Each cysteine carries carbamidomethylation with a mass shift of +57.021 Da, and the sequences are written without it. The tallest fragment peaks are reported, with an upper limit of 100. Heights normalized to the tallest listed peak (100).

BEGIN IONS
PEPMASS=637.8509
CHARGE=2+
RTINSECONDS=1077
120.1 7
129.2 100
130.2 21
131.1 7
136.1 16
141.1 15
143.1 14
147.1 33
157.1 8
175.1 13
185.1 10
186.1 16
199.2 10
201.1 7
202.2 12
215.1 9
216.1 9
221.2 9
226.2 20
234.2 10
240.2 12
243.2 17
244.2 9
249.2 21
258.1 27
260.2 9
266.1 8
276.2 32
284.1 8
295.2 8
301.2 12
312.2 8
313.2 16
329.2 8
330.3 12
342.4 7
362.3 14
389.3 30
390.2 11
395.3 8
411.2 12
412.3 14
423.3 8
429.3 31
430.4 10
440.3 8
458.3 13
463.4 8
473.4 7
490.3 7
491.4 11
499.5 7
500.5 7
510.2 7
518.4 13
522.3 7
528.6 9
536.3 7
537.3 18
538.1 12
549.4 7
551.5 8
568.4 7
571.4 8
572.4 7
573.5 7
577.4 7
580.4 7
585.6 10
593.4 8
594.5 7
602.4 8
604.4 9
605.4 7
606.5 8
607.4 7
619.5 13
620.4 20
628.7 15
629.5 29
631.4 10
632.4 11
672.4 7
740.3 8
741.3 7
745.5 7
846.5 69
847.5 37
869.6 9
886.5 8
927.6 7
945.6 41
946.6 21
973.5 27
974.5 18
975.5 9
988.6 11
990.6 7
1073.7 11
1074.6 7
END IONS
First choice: SNKVSQLEIEK 0.99
Mods: none; Theoretical neutral mass: 1273.6878 Da; From protein: Uncharacterized protein (A0A913XQA7); Position in protein: 1063-1073; Observed mass: 1273.687 Da; Residues the ladder does not order: S1-N2, S5-Q6
Interpreted peaks:
  129.2 y1-H2O
  846.5 y7
  945.6 y8
  847.5 y7 iso1
  147.1 y1
  276.2 y2
  429.3 b4
  389.3 y3
  946.6 y8 iso1
  537.3 y9(2+)
  313.2 b3-NH3
  412.3 b4-NH3
  518.4 y4
  330.3 b3
  411.2 b4-H2O
  202.2 b2
  1073.7 y9
  390.2 y3 iso1
  430.4 b4 iso1
  185.1 b2-NH3
  631.4 y5
  312.2 b3-H2O
  886.5 b8
  1074.6 y9 iso1
  473.4 y8(2+)
  927.6 y8-H2O

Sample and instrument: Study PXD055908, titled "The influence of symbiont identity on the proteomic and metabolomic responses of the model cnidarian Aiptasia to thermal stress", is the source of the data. Material from Exaiptasia diaphana was analysed. Sample details: material: host tissue fraction (symbionts removed). The sample was digested using trypsin. MS instrument: Orbitrap Fusion Lumos | fragmentation: HCD. Fragments were measured at unit resolution, so match them within 0.5 m/z.